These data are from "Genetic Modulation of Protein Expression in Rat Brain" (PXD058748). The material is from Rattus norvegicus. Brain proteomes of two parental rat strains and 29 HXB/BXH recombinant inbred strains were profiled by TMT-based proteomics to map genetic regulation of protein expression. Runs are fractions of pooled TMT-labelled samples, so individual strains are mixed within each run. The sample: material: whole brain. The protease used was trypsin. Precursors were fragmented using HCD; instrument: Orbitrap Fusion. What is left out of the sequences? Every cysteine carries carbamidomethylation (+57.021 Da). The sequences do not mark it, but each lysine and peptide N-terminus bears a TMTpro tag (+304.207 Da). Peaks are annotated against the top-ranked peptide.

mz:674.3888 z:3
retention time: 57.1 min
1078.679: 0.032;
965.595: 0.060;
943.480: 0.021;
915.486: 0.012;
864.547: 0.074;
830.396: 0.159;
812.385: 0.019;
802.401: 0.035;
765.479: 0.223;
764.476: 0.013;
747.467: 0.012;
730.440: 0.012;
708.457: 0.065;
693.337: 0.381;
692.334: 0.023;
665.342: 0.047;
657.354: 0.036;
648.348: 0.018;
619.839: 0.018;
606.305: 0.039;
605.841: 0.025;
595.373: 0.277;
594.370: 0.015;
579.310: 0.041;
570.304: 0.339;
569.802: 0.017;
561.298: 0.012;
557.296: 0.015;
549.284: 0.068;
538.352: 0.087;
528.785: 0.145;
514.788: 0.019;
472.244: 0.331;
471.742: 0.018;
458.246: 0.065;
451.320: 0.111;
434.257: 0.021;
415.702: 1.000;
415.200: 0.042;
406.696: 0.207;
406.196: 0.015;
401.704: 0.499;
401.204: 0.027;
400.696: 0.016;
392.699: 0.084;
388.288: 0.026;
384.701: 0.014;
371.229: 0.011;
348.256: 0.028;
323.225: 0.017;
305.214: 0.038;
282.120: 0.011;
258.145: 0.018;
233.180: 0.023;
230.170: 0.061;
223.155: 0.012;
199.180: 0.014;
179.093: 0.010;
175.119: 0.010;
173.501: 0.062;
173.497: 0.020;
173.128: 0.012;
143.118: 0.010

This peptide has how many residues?
The peptide is 14 residues long.

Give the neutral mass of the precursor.
By the relation M = (m/z − 1.00728) × 3, M is 2020.145 Da.

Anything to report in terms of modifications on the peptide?
Nope.

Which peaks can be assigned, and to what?
258.145,int(TVG)
282.120,int(GSH)
305.214,cleaved tag
371.229,int(LTVG)
406.696,b5-H2O²⁺
415.702,b5²⁺
434.257,b1
451.320,y1
472.244,b6²⁺
528.785,b7²⁺
538.352,y2
549.284,b2
570.304,b8-H2O²⁺
579.310,b8²⁺
595.373,y3
606.305,b3
619.839,b9-H2O²⁺
648.348,b10-H2O²⁺
657.354,b10²⁺
665.342,a4
693.337,b4
708.457,y4
747.467,y5-H2O
765.479,y5
802.401,a5
812.385,b5-H2O
830.396,b5
864.547,y6
915.486,a6
943.480,b6
965.595,y7
1078.679,y8

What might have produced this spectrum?
EDGSHILTVGIGSK
Chance of being right: 0.99
Alternatives: none close

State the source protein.
DmX-like protein 1 (Dmxl1, A0A8I5ZU67), residues 1147 to 1160.

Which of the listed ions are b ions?
b1, b2, b3, b4, b5, b6, b7, b8 and b10.